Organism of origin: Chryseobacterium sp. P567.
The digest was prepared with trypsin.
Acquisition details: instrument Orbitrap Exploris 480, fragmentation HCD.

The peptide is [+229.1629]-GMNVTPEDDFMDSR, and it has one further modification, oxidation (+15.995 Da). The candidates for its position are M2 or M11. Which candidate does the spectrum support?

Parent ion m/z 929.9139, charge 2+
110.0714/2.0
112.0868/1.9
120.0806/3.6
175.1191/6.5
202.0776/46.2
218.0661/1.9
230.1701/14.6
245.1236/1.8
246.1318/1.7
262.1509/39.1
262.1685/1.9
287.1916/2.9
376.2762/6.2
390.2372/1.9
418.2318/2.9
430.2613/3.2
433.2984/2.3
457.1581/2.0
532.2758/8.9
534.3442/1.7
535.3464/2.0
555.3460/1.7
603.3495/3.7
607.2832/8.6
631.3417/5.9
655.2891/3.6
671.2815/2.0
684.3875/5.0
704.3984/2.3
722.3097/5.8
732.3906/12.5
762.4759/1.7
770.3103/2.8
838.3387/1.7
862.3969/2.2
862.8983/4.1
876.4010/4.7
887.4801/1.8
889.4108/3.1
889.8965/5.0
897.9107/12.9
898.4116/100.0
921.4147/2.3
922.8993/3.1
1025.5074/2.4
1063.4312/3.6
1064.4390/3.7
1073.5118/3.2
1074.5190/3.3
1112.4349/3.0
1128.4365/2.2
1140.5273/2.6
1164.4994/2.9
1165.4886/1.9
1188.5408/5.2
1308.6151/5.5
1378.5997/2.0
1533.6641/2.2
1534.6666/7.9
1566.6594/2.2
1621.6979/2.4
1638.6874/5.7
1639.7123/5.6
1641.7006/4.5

The modified site is M11, giving [+229.1629]-GMNVTPEDDFM[+15.9949]DSR. The assignment to M11 agrees with b3 at 532.2758, b4 at 631.3417 and b5 at 732.3906, while the assignment to M2 does not.

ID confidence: near certain, 99%
Peaks accounted for: {"imm(R-NH3)": 112.09, "imm(F)": 120.08, "y1": 175.12, "intact tag": 230.17, "y2-NH3": 245.12, "y2": 262.15, "b1": 287.19, "a2": 390.24, "b2": 418.23, "internal-PEDD": 457.16, "b3": 532.28, "a4": 603.35, "y5-CH4SO": 607.28, "b4": 631.34, "y5": 671.28, "a5": 704.40, "y6-CH4SO": 722.31, "b5": 732.39, "p-CH4SO^2+": 897.91, "y9-CH4SO": 1063.43, "y9-CH4SO 13C": 1064.44, "b8": 1073.51, "b8 13C": 1074.52, "b9": 1188.54, "b12-CH4SO": 1533.66}